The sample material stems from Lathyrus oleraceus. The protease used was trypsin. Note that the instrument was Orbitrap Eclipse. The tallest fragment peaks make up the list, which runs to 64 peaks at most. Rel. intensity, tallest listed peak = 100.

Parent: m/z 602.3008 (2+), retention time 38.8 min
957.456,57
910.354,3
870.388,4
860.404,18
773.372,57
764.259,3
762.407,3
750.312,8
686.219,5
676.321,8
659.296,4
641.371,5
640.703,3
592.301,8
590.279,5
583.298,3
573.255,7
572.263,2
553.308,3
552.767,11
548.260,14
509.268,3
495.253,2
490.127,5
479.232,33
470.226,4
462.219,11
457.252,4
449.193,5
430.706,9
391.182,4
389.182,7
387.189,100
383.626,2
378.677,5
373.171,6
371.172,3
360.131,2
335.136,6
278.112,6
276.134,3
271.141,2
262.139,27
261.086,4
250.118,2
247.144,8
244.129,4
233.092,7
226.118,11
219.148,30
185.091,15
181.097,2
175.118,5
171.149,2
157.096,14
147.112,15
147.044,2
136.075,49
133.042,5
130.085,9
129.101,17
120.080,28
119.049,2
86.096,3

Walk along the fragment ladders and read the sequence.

At charge 2+, a precursor m/z of 602.3008 gives a neutral mass of 1202.587 Da.

y ions in order from the C-terminus, measured from water plus a proton (19.018):
y1 175.118: +156.100 = R
y3 449.193: +274.075 = a gap consistent with C(+57.02) + N
y4 548.260: +99.067 = V
y5 676.321: +128.061 = Q
y6 773.372: +97.051 = P
y7 860.404: +87.032 = S
y8 957.456: +97.052 = P
Between the last y ion and the whole peptide (MH+): 246.14 = a gap consistent with F + V

Partial sequence: [246.14 Da]PSPQV[274.075 Da]R.

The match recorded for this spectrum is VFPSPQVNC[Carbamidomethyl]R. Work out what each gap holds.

246.14: VF, 246.137 by calculation
274.075: NC[Carbamidomethyl], 274.074 by calculation
Calculated mass 1202.587 Da; observed 1202.587 Da.

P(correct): 0.99
Peaks accounted for: 120.08 = F immonium; 133.04 = C(cam) immonium; 157.10 = internal-PS-CO; 175.12 = y1; 185.09 = internal-PS; 219.15 = a2; 226.12 = internal-PQ; 247.14 = b2; 378.68 = y6-NH3++; 387.19 = y6++; 430.71 = y7++; 449.19 = y3; 470.23 = y8-H2O++; 479.23 = y8++; 509.27 = internal-PSPQV; 548.26 = y4; 552.77 = y9++; 659.30 = y5-NH3; 676.32 = y5; 773.37 = y6; 860.40 = y7; 957.46 = y8